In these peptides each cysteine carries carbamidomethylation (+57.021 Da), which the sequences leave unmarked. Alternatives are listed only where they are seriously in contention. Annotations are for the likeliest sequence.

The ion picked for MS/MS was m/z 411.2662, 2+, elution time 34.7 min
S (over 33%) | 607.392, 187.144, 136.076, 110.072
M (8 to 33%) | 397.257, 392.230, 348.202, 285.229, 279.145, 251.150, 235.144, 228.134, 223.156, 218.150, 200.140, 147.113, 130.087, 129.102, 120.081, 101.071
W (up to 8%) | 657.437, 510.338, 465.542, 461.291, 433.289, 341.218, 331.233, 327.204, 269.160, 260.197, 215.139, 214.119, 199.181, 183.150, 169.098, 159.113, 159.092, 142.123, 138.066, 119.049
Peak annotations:
- 110.072: imm(H)
- 129.102: y1-H2O
- 130.087: y1-NH3
- 147.113: y1
- 187.144: a2
- 215.139: b2
- 223.156: int IH-CO
- 251.150: int IH
- 260.197: y2
- 348.202: int PIH
- 397.257: y3
- 461.291: int LPIH
- 510.338: y4
- 607.392: y5
Best hit: TLPIHLK 0.98
Modified residues: none; Chemical formula: C39H68N10O9; Calculated mass: 820.5171 Da; Precursor error: +0.9 ppm; Bond coverage: 5 of 6; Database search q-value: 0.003; Source protein: Uncharacterized protein (TPE_1918, S5ZP45); Observed mass: 820.518 Da; Residues whose order the peaks leave open: T1-L2

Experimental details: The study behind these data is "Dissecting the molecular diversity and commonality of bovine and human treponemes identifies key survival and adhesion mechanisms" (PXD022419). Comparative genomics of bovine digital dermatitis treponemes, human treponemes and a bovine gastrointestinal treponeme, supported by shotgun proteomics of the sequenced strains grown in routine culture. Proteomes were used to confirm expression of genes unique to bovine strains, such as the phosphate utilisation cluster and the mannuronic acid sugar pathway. Conditions of this sample: organism: Treponema pedis; material: cell pellet. enzyme=trypsin. The spectra were recorded on Q Exactive.